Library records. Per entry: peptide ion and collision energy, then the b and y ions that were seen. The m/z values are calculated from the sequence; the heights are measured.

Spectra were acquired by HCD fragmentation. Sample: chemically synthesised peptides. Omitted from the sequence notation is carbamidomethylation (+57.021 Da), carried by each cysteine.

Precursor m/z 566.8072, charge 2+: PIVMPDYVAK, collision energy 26
922.47   100% (y8);
211.14   52% (b2);
692.36   44% (y6);
823.40   39% (y7);
310.21   32% (b3);
1035.55   12% (y9);
441.25   9% (b4);
480.28   5% (y4);
218.15   4% (y2);
147.11   2% (y1);
816.40   2% (b7);
653.33   2% (b6);
915.46   2% (b8);
317.22   1% (y3);
986.50   1% (b9);
595.31   1% (y5);
346.68   1% (y6++);
412.20   1% (y7++);
518.28   1% (y9++);
461.74   1% (y8++);
538.31   1% (b5)

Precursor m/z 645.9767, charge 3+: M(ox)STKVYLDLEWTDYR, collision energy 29
740.34   100% (y5);
338.18   76% (y2);
554.26   56% (y4);
869.38   48% (y6);
954.46   48% (b8);
477.73   25% (b8++);
453.21   21% (y3);
726.35   14% (b6);
982.46   13% (y7);
1196.59   13% (b10);
563.29   13% (b5);
1097.49   12% (y8);
175.12   12% (y1);
839.43   9% (b7);
1067.54   8% (b9);
370.67   7% (y5++);
235.07   6% (b2);
534.28   4% (b9++);
420.22   3% (b7++);
464.22   3% (b4);
598.80   2% (b10++);
894.94   2% (y14++);
742.36   2% (b12++);
336.12   2% (b3)

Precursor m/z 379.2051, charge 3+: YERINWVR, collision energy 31
486.77   100% (y7++);
175.12   37% (y1);
422.25   35% (y6++);
274.19   21% (y2);
460.27   18% (y3);
574.31   18% (y4);
687.39   12% (y5);
449.21   11% (b3);
676.34   5% (b5);
562.30   4% (b4);
225.11   2% (b3++);
293.11   1% (b2)